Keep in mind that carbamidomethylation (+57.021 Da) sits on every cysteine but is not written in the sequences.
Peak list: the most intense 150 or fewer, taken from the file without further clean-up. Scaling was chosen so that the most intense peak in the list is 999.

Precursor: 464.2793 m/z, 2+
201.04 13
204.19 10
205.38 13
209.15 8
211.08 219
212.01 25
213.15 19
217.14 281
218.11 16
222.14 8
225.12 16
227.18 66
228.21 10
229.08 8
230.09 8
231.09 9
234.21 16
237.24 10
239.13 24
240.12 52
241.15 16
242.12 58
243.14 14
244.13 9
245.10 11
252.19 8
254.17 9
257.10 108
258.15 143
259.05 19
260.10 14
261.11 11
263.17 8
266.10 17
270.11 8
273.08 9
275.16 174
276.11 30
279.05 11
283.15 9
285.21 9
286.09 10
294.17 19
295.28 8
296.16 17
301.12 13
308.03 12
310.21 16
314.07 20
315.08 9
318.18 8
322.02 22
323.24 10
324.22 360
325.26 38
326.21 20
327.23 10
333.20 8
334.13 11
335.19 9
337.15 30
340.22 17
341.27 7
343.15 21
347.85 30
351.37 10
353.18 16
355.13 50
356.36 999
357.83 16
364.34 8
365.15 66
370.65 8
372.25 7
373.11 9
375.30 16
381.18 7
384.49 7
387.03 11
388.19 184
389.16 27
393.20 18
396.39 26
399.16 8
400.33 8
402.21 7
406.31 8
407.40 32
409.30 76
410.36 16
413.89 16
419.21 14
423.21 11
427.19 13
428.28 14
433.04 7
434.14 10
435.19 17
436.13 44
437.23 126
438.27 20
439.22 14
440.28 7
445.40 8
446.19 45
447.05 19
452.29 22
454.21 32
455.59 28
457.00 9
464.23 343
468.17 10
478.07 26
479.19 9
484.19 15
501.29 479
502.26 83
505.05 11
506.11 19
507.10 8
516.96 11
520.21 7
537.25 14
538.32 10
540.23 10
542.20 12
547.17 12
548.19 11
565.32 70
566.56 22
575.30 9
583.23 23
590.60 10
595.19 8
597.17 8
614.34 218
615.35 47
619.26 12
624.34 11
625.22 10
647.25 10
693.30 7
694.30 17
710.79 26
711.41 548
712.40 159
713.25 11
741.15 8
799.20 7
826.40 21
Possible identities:
1. TDPILIQK (almost certain)
Precursor mass error: +0.4 ppm; Backbone bonds with an ion: 6 of 7; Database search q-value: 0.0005; Source protein: Probable quorum-quenching lactonase YtnP (ytnP, O34760); Protein's organism: Bacillus subtilis
Assignments:
275.16  y(2)
388.19  y(3)
501.29  y(4)
614.34  y(5)
711.41  y(6)
356.36  y(6)^2
826.40  y(7)
217.14  b(2)
257.10  y(2)-H2O
258.15  y(2)-NH3
389.16  y(3) M+1
502.26  y(4) M+1
615.35  y(5) M+1
712.40  y(6) M+1

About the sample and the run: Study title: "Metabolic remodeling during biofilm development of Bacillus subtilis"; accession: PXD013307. Species of origin: Bacillus subtilis subsp. subtilis NCIB 3610 = ATCC 6051 = DSM 10. Digestion enzyme: trypsin. Fragmentation technique: HCD. The fragment scans are low resolution (about ±0.5 m/z).